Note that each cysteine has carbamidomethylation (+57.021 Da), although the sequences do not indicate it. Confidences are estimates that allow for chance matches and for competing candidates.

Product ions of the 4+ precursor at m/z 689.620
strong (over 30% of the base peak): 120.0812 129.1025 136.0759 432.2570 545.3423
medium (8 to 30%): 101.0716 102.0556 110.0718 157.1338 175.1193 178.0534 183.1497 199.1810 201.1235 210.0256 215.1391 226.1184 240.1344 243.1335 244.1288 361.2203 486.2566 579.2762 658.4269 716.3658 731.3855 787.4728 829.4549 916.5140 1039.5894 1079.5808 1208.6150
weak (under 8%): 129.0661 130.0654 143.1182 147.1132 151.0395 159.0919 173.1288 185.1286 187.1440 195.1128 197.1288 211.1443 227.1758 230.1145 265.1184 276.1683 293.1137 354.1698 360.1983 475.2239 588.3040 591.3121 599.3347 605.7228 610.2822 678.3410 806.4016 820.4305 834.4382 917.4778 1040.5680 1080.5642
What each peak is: y1 at 175.1193; y3 at 361.2203; y4 at 432.2570; y5 at 545.3423; y6 at 658.4269; y7 at 787.4728; y8 at 916.5140; y9 at 1079.5808; y10 at 1208.6150; b2 at 243.1335; b4 at 486.2566; b5 at 599.3347; b14-H2O 2+ at 829.4549; a2 at 215.1391; internal-LA-CO at 157.1338; internal-LS-CO at 173.1288; internal-LA at 185.1286; internal-LL-CO at 199.1810; internal-LS at 201.1235; internal-LL at 227.1758; internal-TQ at 230.1145; internal-KD at 244.1288; internal-EY-CO at 265.1184; internal-EY at 293.1137; immonium Q at 101.0716; immonium E at 102.0556; immonium F at 120.0812; immonium Y at 136.0759
Best hit: LEKDLSFKDTQLKEYEELLASVR at M+1, probable
Theoretical neutral mass: 2753.4487 Da
Intensity explained: 58%
Protein match: Protein POF1B (POF1B, Q8WVV4)
Protein positions: 359-381
Species: Homo sapiens
Precursor neutral mass: 2754.451 Da (M+1 peak)

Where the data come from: Sample: Homo sapiens. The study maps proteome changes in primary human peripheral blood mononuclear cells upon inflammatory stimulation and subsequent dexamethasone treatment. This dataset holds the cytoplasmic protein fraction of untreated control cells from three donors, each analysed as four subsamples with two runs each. Experimental condition: material: peripheral blood mononuclear cells; treatment: untreated control; extract: cytoplasmic proteins; method: LC-MS/MS, Q Exactive. Protease for the digest: trypsin. Fragmented using HCD.